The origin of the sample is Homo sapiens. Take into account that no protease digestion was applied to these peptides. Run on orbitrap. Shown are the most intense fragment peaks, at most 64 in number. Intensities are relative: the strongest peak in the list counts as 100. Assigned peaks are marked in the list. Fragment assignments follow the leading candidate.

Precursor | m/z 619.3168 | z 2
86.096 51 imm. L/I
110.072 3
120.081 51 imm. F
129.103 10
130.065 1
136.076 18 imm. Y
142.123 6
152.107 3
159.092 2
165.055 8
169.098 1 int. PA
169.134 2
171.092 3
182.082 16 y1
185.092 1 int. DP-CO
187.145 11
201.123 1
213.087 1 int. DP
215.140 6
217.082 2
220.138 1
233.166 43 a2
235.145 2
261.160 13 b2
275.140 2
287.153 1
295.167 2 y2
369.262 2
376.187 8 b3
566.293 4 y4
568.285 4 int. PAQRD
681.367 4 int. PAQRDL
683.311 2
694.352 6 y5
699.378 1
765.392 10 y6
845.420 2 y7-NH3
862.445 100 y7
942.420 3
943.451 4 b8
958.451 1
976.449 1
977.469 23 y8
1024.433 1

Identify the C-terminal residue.
Y (tyrosine).

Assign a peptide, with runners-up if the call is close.
FLDPAQRDLY
Posterior probability: 99%

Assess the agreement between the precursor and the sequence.
Referenced to the computed m/z of 619.3142, the error is +4.2 ppm.

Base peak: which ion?
m/z 862.445, ion y7, the last 7 residues (PAQRDLY), charge 1+.

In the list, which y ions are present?
y1, y2, y4, y5, y6, y7 and y8.

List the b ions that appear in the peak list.
b2, b3 and b8.